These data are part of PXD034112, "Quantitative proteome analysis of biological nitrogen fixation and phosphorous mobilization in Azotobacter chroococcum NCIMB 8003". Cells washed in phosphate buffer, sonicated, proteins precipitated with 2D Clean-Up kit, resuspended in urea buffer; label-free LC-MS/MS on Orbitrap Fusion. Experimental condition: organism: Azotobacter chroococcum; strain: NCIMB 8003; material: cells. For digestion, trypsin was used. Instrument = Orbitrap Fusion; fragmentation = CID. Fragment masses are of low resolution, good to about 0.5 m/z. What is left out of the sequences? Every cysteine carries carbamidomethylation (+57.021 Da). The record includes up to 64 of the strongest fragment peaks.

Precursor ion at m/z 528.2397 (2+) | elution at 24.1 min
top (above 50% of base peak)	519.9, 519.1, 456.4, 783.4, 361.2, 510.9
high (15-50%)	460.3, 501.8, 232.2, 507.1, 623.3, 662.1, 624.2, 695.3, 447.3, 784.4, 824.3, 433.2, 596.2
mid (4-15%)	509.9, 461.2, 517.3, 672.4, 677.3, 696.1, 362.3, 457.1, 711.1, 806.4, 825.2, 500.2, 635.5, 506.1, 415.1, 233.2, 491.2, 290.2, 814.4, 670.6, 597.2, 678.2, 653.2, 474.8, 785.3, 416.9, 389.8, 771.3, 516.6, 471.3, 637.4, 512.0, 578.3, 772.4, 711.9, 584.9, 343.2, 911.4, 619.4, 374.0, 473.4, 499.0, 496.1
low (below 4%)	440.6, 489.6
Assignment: GSQCYVEGR - 99%
Modified residues: only the fixed ones | Monoisotopic mass: 1054.4502 Da | Error: +13.9 ppm | Bond coverage: 6 of 8 | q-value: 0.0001 | Measured neutral mass: 1054.465 Da | Order not fixed by the main ion series: G1-S2, G8-R9
Identified fragments: {"y2": 232.2, "y3-H2O": 343.2, "y3": 361.2, "y3 isotope": 362.3, "b4-H2O": 415.1, "b4": 433.2, "y7-H2O²⁺": 447.3, "y7²⁺": 456.4, "y4": 460.3, "y4 isotope": 461.2, "prec-H2O²⁺": 519.1, "b5-H2O": 578.3, "b5": 596.2, "b5 isotope": 597.2, "y5": 623.3, "b6-H2O": 677.3, "b6": 695.3, "b6 isotope": 696.1, "y6": 783.4, "y6 isotope": 784.4, "b7-H2O": 806.4, "b7": 824.3, "b7 isotope": 825.2, "y7": 911.4}